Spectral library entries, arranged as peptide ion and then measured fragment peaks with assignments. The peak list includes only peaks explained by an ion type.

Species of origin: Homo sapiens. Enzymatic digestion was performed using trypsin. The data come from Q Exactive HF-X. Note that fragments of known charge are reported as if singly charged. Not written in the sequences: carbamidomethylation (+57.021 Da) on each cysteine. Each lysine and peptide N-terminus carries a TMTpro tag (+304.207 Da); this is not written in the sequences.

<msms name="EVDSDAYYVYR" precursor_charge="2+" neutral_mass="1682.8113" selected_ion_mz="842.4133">
<productMz>112.087 136.076 158.093 175.119 235.108 235.144 263.139 305.214 321.156 338.182 398.171 406.263 420.225 434.258 437.251 497.240 533.326 583.287 600.315 648.353 763.378 834.415 850.412 921.449 949.444 1036.474 1056.517 1084.512 1151.501 1247.574 1250.569 1683.816</productMz>
<intensity>4.3 44.8 8.8 45.4 3.4 4.8 3.9 11.9 12.8 7.2 8.3 7.9 3.9 21.9 5.8 2.6 6.0 2.7 4.9 11.7 5.4 100.0 21.0 27.9 3.9 64.1 4.8 20.5 7.7 7.3 16.6 42.0</intensity>
<ion>"imm. R-NH3" "imm. Y" "y1-NH3" "y1" "int. AY" "int. YV-CO" "int. YV" "intact tag" "y2-NH3" "y2" "int. AYY" "a1" "y3-NH3" "b1" "y3" "int. AYYV" "b2" "y4-NH3" "y4" "b3" "y5" "y6" "b5" "b6" "y7" "y8" "a7" "b7" "y9" "b8" "y10" "precursor"</ion>
</msms>
ID confidence: 0.99

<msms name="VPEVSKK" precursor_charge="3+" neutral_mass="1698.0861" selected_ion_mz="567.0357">
<productMz>305.214 326.171 376.288 404.283 451.321 630.379 729.445 845.506 970.654 1069.724 1295.820</productMz>
<intensity>49.5 4.8 56.5 100.0 40.1 8.7 4.9 8.9 5.6 9.4 97.3</intensity>
<ion>"intact tag" "int. PEV" "a1" "b1" "y1" "b3" "b4" "int. PEVSK" "y3" "y4" "y6"</ion>
</msms>
ID confidence: 0.90